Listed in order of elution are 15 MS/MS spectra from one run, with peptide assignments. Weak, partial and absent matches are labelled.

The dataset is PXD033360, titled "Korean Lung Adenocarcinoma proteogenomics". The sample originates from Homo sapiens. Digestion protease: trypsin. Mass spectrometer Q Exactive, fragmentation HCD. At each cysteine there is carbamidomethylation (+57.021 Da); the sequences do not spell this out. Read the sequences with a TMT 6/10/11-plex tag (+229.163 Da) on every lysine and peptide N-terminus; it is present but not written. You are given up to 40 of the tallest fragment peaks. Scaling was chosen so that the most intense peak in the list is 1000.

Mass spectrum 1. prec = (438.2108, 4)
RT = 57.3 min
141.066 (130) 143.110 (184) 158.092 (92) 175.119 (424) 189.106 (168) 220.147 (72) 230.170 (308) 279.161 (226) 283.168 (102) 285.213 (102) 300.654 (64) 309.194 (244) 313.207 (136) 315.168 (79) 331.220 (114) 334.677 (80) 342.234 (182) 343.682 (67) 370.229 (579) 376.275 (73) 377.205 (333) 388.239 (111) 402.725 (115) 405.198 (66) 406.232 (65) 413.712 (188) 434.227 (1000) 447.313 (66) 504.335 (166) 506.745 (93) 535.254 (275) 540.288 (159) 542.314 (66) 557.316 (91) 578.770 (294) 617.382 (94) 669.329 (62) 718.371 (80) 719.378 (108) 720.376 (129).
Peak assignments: nothing assigned
Top hit: no confident match

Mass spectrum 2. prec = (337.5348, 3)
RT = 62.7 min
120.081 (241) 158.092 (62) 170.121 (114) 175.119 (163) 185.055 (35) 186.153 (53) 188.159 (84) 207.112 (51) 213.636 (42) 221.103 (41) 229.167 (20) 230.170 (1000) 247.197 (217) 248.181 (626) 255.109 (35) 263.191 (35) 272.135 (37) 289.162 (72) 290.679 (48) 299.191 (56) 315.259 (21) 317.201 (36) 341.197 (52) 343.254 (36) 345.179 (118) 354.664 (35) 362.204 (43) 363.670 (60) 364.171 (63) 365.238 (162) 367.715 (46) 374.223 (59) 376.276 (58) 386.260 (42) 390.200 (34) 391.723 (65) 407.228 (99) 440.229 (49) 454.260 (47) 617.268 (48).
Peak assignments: nothing assigned
Top hit: unknown

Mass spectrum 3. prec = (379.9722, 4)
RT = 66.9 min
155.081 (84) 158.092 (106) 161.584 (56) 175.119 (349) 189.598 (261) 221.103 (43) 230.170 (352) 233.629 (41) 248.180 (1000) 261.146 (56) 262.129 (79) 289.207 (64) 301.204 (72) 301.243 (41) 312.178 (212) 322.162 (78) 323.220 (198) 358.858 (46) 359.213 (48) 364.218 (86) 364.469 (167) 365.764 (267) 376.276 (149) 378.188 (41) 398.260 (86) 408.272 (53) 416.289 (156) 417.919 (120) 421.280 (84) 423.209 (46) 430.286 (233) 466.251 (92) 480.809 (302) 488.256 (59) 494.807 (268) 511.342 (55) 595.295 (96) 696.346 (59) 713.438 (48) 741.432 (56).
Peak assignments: nothing assigned
Top hit: no reliable match

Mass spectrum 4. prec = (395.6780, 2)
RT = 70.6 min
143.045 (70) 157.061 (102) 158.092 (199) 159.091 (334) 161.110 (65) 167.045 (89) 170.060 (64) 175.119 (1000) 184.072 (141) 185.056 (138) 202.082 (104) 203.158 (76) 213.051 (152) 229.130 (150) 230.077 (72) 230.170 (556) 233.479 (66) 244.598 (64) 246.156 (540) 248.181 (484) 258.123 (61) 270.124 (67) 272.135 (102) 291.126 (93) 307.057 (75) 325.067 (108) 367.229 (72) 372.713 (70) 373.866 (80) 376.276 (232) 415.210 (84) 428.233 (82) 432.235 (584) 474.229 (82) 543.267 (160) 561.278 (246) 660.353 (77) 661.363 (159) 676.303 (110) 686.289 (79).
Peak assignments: nothing assigned
Top hit: unidentified

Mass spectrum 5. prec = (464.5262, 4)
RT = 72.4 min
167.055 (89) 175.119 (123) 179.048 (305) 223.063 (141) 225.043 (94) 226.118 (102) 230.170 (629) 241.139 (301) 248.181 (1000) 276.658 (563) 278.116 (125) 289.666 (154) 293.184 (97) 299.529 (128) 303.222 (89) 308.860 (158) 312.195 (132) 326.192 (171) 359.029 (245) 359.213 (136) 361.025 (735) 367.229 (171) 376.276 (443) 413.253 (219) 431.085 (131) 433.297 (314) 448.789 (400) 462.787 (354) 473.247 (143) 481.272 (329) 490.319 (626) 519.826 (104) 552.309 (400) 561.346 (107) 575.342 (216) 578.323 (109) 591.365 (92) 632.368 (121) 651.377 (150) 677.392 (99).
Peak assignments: nothing assigned
Top hit: unidentified

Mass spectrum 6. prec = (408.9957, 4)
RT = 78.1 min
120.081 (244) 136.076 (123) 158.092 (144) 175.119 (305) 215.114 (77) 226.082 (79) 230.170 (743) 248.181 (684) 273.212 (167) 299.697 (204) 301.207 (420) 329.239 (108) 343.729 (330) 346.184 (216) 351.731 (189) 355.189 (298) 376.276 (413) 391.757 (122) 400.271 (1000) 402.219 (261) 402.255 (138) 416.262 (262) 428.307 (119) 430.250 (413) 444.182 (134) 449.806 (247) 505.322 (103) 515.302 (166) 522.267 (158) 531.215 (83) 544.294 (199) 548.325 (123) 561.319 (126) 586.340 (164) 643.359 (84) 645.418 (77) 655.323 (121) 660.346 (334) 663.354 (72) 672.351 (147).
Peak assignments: nothing assigned
Top hit: no confident match

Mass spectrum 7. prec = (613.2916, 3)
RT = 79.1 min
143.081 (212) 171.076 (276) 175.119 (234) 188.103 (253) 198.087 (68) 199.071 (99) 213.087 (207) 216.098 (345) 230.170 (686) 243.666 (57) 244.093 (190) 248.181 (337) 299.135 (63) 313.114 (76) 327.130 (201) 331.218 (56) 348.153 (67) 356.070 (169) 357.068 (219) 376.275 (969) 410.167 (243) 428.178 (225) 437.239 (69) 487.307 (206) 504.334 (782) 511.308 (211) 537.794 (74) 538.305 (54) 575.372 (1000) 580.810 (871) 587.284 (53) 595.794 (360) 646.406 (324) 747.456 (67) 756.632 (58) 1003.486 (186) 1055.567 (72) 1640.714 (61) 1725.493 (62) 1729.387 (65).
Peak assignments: nothing assigned
Top hit: unidentified

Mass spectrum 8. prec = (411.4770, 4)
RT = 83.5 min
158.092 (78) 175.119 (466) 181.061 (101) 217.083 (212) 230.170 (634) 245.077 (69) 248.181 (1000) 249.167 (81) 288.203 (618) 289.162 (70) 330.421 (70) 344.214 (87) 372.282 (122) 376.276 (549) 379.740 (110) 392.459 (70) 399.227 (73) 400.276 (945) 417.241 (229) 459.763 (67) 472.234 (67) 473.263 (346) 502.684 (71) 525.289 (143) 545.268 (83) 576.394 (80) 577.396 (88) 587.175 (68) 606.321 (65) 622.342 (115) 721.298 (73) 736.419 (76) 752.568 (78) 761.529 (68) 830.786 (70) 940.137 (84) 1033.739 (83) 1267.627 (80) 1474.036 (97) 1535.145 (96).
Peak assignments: nothing assigned
Top hit: no reliable match

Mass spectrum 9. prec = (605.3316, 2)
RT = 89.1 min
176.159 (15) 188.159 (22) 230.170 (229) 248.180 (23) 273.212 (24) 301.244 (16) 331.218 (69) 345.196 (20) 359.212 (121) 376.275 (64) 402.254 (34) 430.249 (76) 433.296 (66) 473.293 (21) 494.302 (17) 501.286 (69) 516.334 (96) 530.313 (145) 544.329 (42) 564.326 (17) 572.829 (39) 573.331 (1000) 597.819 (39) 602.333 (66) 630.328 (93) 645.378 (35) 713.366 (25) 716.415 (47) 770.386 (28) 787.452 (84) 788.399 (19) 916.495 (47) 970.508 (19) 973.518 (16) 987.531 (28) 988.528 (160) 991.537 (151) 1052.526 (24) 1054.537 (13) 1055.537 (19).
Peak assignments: nothing assigned
Top hit: no confident match

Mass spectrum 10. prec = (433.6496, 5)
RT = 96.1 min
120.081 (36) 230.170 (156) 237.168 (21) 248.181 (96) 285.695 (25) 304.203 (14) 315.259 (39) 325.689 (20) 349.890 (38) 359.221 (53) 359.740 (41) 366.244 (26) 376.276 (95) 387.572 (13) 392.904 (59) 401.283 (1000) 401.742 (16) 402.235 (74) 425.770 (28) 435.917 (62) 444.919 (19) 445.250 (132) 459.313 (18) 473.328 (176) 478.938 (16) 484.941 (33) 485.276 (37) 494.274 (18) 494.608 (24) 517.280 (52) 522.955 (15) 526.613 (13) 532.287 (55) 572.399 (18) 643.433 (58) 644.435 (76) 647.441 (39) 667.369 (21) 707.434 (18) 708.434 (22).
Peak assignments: nothing assigned
Top hit: no reliable match

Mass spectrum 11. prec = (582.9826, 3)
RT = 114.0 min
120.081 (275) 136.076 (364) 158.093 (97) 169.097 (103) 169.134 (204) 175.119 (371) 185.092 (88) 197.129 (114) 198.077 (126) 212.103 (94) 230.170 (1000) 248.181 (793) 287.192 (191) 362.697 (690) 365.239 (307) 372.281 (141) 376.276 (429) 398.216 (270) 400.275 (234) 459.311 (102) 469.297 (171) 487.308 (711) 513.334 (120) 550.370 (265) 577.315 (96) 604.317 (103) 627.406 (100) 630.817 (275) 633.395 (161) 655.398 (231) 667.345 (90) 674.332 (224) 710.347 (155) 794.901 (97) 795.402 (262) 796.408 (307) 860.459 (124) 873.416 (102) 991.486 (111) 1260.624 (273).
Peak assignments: nothing assigned
Top hit: unidentified

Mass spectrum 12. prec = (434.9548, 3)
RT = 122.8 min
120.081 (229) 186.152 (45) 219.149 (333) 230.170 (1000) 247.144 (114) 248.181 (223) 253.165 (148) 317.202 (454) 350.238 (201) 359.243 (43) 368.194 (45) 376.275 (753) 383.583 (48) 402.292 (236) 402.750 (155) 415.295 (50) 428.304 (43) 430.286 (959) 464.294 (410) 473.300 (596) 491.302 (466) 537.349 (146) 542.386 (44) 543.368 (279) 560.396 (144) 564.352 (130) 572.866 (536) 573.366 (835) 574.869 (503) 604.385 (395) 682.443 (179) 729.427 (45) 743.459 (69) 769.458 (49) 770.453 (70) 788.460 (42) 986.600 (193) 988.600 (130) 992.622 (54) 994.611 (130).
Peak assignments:
mz,ion
376.28,y1
491.30,y2
604.39,y3
317.20,b1
430.29,b2
543.37,b3
350.24,b4^2
464.29,b6^2
743.46,y4-NH3
682.44,b4-NH3
402.29,a2
230.17,tag ion
Top hit: SLIRLDK
How sure: 0.95
Not ruled out: -
Chemical formula: C53[13C]8H109N13[15N]2O15
Calculated monoisotopic mass: 1301.8437 Da
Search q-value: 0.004
From protein: Nesprin-2 (SYNE2, Q8WXH0)

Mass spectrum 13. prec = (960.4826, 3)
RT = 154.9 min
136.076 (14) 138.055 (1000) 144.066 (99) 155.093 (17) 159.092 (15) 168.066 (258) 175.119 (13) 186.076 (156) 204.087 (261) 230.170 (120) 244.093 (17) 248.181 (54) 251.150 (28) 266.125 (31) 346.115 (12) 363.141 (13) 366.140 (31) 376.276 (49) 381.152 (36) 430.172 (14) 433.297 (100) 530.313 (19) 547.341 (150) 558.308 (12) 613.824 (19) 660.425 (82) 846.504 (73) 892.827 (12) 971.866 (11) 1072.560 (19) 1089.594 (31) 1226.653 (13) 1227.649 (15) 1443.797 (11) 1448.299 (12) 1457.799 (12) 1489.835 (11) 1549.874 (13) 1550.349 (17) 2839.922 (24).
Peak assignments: nothing assigned
Top hit: no confident match

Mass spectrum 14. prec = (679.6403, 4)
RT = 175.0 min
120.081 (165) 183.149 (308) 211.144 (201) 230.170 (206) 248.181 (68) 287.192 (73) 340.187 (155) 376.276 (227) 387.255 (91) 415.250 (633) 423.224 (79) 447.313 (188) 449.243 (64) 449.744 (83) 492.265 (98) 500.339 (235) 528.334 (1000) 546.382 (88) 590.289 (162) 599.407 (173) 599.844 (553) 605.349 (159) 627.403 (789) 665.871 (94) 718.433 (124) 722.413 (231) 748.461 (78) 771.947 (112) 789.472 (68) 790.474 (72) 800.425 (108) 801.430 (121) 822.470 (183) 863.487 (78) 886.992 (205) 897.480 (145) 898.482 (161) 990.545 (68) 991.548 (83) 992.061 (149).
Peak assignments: nothing assigned
Top hit: unidentified
A peptide near this m/z would explain some peaks: FDLLASNFPPLPGSSSR (3+, m/z 678.70): b2 492.27, y6 590.29, b3 605.35, b4 718.43, b5 789.47, y8 800.43, y9 897.48, b7 990.55

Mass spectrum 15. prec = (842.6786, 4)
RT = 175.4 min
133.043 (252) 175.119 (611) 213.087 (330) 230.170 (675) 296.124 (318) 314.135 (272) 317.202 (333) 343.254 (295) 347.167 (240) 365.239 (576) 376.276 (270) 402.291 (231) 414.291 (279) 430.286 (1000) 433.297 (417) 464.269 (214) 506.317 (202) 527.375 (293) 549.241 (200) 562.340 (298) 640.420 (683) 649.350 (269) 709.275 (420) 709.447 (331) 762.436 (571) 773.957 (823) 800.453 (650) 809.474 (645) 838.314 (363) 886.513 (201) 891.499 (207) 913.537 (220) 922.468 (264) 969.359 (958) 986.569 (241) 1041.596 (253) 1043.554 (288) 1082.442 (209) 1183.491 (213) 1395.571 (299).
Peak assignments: nothing assigned
Top hit: no reliable match
A peptide near this m/z would explain some peaks: GAGAYICGEETALIESIEGK (3+, m/z 842.77): y1 376.28, y2 433.30, y3 562.34, b5 649.35, b6 762.44, y6 891.50, b7 922.47